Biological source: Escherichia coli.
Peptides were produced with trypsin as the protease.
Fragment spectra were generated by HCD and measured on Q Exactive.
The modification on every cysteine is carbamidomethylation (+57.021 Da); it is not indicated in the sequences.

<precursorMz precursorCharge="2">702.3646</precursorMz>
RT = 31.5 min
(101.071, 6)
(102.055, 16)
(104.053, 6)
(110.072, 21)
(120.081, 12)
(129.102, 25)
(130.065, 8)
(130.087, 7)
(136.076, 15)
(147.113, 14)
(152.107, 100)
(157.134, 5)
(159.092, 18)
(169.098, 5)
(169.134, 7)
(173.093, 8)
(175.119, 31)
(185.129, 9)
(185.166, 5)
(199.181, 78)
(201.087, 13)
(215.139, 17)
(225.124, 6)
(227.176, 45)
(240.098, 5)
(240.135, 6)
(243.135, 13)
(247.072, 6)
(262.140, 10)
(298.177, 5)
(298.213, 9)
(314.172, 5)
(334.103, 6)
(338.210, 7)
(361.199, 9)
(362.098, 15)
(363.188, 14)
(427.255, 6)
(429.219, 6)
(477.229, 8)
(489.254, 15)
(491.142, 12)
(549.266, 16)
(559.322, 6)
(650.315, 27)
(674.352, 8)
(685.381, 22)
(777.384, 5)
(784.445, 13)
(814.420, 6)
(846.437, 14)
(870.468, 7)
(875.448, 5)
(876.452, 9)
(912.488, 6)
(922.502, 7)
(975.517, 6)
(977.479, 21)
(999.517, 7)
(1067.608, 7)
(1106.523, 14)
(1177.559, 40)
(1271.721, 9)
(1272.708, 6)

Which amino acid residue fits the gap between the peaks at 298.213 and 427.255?
That is a gap of 129.042, so it matches glutamate (E) (residue mass 129.043).

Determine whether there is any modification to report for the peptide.
Yes, namely crotonylation on K6.

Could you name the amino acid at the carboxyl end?
Lysine, written K.

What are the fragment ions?
147.113 [y1 +K], 262.140 [y2 +D], 363.188 [y3 +T], 549.266 [y4 +W], 650.315 [y5 +T], 846.437 [y6 +K(+68.03)], 977.479 [y7 +M], 1106.523 [y8 +E], 1177.559 [y9 +A], 227.176 [b2 +LL], 298.213 [b3 +A], 427.255 [b4 +E], 129.102 [y1-H2O], 130.087 [y1-NH3], 199.181 [a2], 314.172 [int LAE], 429.219 [int MK(+68.03)T], 102.055 [immonium E], 104.053 [immonium M], 159.092 [immonium W]

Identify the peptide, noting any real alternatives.
1. LLAEMK(+68.03)TWTDK	very high

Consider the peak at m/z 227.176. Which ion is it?
At m/z 227.176 the ion is b2, which denotes the first 2 residues (LL), charge 1+.

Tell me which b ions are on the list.
b2, b3 and b4.